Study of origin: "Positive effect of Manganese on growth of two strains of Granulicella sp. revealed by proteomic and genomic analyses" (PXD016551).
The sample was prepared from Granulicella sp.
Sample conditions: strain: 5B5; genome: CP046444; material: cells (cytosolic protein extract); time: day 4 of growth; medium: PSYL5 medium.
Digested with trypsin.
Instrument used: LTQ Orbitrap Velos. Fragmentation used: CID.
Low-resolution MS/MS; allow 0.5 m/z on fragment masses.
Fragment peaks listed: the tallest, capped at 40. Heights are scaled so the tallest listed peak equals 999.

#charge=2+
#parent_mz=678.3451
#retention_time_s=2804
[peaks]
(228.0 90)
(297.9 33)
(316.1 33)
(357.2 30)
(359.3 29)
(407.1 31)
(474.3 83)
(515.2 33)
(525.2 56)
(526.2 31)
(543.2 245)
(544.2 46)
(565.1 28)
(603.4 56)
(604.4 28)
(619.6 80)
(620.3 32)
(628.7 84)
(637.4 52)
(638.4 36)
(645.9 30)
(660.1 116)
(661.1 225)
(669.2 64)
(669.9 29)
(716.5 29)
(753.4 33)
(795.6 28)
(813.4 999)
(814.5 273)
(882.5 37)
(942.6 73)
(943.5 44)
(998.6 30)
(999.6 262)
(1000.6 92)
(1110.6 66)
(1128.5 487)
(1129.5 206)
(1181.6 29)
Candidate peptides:
  VQEGEPLEN(+0.98)ALR	98%
Error: +2.1 ppm
Share of listed intensity explained: 80%
Cleavages seen: 10 of 11
Stretches of unproven order: A10-L11
Interpreted peaks:
- 359.3: y3
- 474.3: y4
- 603.4: y5
- 716.5: y6
- 813.4: y7
- 942.6: y8
- 999.6: y9
- 1128.5: y10
- 628.7: y11++
- 228.0: b2
- 357.2: b3
- 543.2: b5
- 753.4: b7
- 882.5: b8
- 1181.6: b11
- 795.6: y7-H2O
- 1110.6: y10-H2O
- 525.2: b5-H2O
- 515.2: a5
- 544.2: b5 13C
- 604.4: y5 13C
- 814.5: y7 13C
- 943.5: y8 13C
- 1000.6: y9 13C
- 1129.5: y10 13C